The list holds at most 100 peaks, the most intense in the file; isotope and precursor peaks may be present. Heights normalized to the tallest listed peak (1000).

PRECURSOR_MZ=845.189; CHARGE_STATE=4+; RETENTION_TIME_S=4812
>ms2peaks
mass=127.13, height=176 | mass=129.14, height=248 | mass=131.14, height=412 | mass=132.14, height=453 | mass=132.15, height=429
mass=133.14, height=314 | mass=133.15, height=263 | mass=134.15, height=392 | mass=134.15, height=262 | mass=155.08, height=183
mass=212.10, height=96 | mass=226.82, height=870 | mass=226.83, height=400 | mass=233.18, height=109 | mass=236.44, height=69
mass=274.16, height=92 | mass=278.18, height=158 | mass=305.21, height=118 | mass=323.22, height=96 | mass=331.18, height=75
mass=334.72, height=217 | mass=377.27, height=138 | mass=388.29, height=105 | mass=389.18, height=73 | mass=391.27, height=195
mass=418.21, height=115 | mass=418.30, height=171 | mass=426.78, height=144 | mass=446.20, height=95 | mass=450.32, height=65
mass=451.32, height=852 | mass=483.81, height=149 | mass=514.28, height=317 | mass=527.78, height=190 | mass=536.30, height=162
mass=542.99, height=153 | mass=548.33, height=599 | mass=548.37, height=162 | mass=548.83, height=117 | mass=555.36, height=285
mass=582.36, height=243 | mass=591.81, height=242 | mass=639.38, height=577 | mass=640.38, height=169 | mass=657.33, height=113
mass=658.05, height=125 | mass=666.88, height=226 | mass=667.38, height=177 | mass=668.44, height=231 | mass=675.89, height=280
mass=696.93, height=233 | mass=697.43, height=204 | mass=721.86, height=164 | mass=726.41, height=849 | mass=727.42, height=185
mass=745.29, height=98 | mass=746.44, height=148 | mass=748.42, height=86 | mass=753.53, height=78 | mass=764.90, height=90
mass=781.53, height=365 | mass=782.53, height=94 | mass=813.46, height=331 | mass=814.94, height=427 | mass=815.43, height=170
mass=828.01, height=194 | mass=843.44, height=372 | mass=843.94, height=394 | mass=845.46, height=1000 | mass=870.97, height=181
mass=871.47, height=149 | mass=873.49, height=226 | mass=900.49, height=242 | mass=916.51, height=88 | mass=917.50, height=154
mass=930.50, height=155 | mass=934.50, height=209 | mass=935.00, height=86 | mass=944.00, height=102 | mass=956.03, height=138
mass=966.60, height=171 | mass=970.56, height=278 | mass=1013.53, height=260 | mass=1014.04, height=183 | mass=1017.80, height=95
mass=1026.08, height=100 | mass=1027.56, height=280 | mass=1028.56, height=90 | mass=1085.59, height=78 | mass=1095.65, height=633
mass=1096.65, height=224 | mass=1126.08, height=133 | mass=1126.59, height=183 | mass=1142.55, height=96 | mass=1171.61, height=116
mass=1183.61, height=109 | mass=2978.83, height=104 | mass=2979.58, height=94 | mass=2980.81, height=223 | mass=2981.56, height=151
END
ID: [TMTpro]-LHLIANEPGTYDGISASYSGPGFSGMK[TMTpro]
Est. probability: 99%
Modified residues: a TMTpro tag on the N-terminus and a TMTpro tag on K27 | Molecular formula: C139[13C]14H235N33[15N]4O46S | Calculated mass: 3376.7259 Da | Matched intensity: 64% | Bonds covered: 18 of 26 | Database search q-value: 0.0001 | Observed mass: 3376.727 Da
Matched peaks: 451.32 is y1, 582.36 is y2, 639.38 is y3, 726.41 is y4, 873.49 is y5, 930.50 is y6, 1027.56 is y7, 514.28 is y7++, 1171.61 is y9, 418.30 is b1, 555.36 is b2, 278.18 is b2++, 668.44 is b3, 334.72 is b3++, 781.53 is b4, 391.27 is b4++, 426.78 is b5++, 966.60 is b6, 483.81 is b6++, 1095.65 is b7, 548.33 is b7++, 675.89 is b10++, 814.94 is b12++, 843.44 is b13++, 666.88 is b10-H2O++, 748.42 is b11-H2O++, 934.50 is b15-H2O++, 1013.53 is b17-H2O++, 753.53 is a4, 1126.59 is precursor+++, 155.08 is int(PG), 212.10 is int(GPG), 389.18 is int(PGFS), 446.20 is int(PGFSG), 305.21 is whole tag, 127.13 is reporter, 129.14 is reporter, 131.14 is reporter, 132.14 is reporter, 132.15 is reporter, 133.14 is reporter, 133.15 is reporter, 134.15 is reporter, 134.15 is reporter, 548.83 is b7++ isotope, 640.38 is y3 isotope, 667.38 is b10-H2O++ isotope, 727.42 is y4 isotope, 782.53 is b4 isotope, 815.43 is b12++ isotope, 843.94 is b13++ isotope, 935.00 is b15-H2O++ isotope, 1014.04 is b17-H2O++ isotope, 1028.56 is y7 isotope, 1096.65 is b7 isotope

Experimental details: Protease used: trypsin. The instrument in this experiment was Orbitrap Fusion Lumos.